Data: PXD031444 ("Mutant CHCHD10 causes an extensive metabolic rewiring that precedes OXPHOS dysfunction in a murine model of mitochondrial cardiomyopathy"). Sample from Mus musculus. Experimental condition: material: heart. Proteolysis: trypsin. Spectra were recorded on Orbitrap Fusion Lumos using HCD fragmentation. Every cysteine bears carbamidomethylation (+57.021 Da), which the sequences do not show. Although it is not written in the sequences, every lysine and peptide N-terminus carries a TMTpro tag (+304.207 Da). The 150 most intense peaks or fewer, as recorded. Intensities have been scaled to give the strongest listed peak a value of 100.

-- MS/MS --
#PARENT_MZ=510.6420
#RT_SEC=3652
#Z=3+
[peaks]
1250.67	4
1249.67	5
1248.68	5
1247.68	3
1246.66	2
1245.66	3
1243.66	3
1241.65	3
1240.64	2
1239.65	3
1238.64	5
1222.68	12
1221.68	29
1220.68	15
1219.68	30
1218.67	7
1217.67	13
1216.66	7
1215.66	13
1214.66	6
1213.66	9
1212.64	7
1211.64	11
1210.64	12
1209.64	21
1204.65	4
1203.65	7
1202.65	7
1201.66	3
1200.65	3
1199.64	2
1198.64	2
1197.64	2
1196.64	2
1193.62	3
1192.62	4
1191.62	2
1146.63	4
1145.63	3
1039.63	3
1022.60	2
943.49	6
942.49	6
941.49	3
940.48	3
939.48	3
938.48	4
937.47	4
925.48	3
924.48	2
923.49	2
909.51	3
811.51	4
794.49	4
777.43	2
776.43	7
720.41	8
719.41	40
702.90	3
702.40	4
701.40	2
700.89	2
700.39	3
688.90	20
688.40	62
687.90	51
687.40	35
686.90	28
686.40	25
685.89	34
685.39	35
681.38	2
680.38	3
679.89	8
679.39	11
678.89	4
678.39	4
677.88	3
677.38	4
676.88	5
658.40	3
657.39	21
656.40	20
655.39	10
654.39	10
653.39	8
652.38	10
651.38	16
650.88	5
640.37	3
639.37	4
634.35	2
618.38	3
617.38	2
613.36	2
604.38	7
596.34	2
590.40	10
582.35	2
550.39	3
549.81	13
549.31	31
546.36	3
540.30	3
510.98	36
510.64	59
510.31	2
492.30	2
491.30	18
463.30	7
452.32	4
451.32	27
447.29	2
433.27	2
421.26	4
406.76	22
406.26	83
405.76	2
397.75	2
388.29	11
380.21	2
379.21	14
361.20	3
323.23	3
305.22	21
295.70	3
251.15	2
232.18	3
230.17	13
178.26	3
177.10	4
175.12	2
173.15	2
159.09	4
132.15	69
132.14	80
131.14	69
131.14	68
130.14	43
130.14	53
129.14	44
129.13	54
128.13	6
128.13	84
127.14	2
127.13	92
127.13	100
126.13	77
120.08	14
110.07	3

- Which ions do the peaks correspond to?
  127.13 reporter ion
127.13 reporter ion
128.13 reporter ion
406.26 y4++
132.14 reporter ion
126.13 reporter ion
131.14 reporter ion
132.15 reporter ion
131.14 reporter ion
510.64 precursor+++
129.13 reporter ion
130.14 reporter ion
129.14 reporter ion
130.14 reporter ion
719.41 b3+
510.98 precursor+++ isotope
451.32 y1+
406.76 y4++ isotope
305.22 cleaved tag
491.30 b1+
120.08 F immonium
590.40 y2-NH3+
720.41 b3+ isotope
604.38 b2+
776.43 b4+
463.30 a1+
128.13 reporter ion
159.09 W immonium
811.51 y4+
452.32 y1+ isotope
794.49 y4-NH3+
1039.63 y6+
295.70 y2-NH3++
540.30 b6++
361.20 int GFR
909.51 y5-NH3+
923.49 b5+
492.30 b1+ isotope
777.43 b4+ isotope
397.75 y4-NH3++
1022.60 y6-NH3+
127.14 reporter ion

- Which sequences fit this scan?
  WLDGFRK (99%)

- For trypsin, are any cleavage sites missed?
  1, namely after R6.

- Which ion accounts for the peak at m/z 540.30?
  m/z 540.30: b6++, the first 6 residues (WLDGFR), charge 2+.